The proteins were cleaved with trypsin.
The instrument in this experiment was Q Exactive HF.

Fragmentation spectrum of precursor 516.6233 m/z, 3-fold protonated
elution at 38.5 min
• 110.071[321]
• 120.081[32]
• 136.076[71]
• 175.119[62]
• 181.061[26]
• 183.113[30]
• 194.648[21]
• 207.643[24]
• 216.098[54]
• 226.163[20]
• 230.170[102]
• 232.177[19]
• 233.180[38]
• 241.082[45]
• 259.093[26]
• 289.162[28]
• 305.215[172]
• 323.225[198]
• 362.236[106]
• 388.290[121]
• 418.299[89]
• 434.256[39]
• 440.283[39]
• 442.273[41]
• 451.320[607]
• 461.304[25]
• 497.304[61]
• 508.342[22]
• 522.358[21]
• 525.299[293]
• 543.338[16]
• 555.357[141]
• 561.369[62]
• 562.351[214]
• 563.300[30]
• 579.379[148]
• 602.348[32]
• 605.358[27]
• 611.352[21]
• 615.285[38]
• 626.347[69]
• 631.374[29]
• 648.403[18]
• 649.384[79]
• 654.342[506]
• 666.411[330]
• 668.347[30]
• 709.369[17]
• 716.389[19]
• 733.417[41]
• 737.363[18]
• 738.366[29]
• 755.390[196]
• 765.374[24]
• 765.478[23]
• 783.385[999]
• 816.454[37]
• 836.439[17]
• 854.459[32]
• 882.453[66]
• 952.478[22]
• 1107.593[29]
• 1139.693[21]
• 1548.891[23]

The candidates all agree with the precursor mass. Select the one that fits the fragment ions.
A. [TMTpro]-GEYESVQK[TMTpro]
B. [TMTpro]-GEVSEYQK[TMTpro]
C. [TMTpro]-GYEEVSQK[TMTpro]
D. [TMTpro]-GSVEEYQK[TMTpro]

Candidate C. b and y ions with a match: 7 for A, 4 for B, 10 for C and 4 for D.

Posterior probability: 0.99
Assignments: imm(Y) = 136.076, internal SQ = 216.098, y1^2 = 226.163, internal EE-H2O = 241.082, internal EE = 259.093, tag ion = 305.215, b1 = 362.236, y1 = 451.320, a2 = 497.304, b2 = 525.299, y2-H2O = 561.369, y2-NH3 = 562.351, y2 = 579.379, a3 = 626.347, y3-H2O = 648.403, y3-NH3 = 649.384, b3 = 654.342, y3 = 666.411, a4 = 755.390, b4-H2O = 765.374, y4 = 765.478, b4 = 783.385, a5 = 854.459, b5 = 882.453